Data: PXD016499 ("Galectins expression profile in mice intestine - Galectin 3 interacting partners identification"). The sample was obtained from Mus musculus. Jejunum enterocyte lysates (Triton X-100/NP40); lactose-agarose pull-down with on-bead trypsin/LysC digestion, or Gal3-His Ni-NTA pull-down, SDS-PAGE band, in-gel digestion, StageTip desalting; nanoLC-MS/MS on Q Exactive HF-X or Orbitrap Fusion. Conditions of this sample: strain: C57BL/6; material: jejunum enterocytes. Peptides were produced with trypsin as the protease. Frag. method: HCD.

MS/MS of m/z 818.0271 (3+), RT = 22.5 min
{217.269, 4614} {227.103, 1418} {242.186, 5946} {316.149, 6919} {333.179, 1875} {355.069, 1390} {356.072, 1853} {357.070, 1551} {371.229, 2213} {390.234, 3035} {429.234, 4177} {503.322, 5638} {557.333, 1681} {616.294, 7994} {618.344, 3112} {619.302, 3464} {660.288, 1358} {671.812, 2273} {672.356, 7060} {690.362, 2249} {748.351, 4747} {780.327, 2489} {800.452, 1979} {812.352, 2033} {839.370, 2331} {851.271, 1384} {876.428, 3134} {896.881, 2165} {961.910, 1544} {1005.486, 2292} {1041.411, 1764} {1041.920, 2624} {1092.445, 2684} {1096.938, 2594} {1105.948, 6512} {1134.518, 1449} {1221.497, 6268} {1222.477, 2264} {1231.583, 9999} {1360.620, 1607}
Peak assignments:
m/z 333.179: y3
m/z 619.302: y6
m/z 748.351: y7
m/z 876.428: y8
m/z 1005.486: y9
m/z 1134.518: y10
m/z 1231.583: y11
m/z 616.294: y11^2
m/z 1360.620: y12
m/z 839.370: y15^2
m/z 896.881: y16^2
m/z 1041.411: y18^2
m/z 1105.948: y19^2
m/z 242.186: b2
m/z 371.229: b3
m/z 1092.445: b9
m/z 1221.497: b10
m/z 316.149: y3-NH3
m/z 671.812: y12-H2O^2
m/z 780.327: y14-NH3^2
m/z 1096.938: y19-H2O^2
m/z 812.352: prec-NH3^3
m/z 227.103: internal EP
m/z 1041.920: y18^2 13C
First choice: LKEC[+57.0215]EDTSEEPEEKEGTQGEK
How sure: 0.99
Alternatives: none
Chemical formula: C98H158N26O45S
Mass error: -0.0 ppm
Intensity explained: 66%
Cleavages seen: 12 of 20
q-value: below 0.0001
From protein: Large neutral amino acids transporter small subunit 4 (Slc43a2, Q8CGA3)
Residues: 389-409
Species: Mus musculus
Order not shown by the fragments: L1-K2, C4-E5, T7-E9, G16-Q18, G19-K21